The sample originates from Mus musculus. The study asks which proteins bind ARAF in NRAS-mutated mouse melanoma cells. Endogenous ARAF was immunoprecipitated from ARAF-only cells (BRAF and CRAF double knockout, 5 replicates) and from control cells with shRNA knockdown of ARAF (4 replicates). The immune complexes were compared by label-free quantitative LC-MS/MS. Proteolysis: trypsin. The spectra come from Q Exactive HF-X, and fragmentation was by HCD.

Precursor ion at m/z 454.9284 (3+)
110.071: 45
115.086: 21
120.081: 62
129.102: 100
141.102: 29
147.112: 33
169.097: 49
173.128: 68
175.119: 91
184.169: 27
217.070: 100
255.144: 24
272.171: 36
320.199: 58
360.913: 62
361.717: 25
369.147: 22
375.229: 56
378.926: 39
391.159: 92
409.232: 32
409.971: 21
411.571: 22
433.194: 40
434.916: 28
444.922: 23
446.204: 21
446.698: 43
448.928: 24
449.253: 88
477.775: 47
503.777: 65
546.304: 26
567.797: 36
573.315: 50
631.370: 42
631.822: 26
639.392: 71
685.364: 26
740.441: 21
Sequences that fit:
* SLRGAEALRHPR [0.99]
PTMs: none | Explained intensity: 38% | Bonds covered: 6 of 11 | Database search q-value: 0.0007 | Protein: NFX1-type zinc finger-containing protein 1 (Znfx1, Q8R151) | Location: 563-574 | Organism: Mus musculus | Measured neutral mass: 1361.763 Da
Peaks accounted for:
110.071: 45 Imm-H
115.086: 21 ?
120.081: 62 ?
129.102: 100 ?
141.102: 29 ?
147.112: 33 ?
169.097: 49 ?
173.128: 68 a2
175.119: 91 y1
184.169: 27 ?
217.070: 100 ?
255.144: 24 y2-NH3
272.171: 36 y2
320.199: 58 ?
360.913: 62 ?
361.717: 25 ?
369.147: 22 ?
375.229: 56 y6++
378.926: 39 ?
391.159: 92 ?
409.232: 32 y3
409.971: 21 ?
411.571: 22 ?
433.194: 40 ?
434.916: 28 ?
444.922: 23 ?
446.204: 21 ?
446.698: 43 ?
448.928: 24 p-H2O+++
449.253: 88 p-NH3+++
477.775: 47 b9++
503.777: 65 y9++
546.304: 26 b10++
567.797: 36 ?
573.315: 50 y10-NH3++
631.370: 42 ?
631.822: 26 ?
639.392: 71 ?
685.364: 26 b7
740.441: 21 ?